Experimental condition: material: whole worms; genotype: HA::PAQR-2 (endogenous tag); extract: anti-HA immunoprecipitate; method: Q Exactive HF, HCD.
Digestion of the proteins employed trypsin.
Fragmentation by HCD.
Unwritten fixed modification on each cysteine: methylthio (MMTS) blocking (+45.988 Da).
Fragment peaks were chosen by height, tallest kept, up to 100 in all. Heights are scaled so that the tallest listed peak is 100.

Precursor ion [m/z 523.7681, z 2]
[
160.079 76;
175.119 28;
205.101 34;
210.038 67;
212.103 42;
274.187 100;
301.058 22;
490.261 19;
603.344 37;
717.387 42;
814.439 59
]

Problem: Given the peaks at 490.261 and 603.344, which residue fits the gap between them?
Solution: The gap equals 113.083 and corresponds to leucine or isoleucine (L/I), which has a residue mass of 113.084.

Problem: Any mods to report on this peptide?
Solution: None to report.

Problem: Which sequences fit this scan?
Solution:
- MTPNITDVR (confidence 0.99)

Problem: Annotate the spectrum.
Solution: 175.12 y1, 205.10 a2, 212.10 int PN, 274.19 y2, 490.26 y4, 603.34 y5, 717.39 y6, 814.44 y7

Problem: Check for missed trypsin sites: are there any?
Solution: There are none.

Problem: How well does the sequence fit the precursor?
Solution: Calculated m/z: 523.7686; error: -0.9 ppm.

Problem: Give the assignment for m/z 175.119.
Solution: Peak m/z 175.119 -> y1: the last residue (R), charge 1+.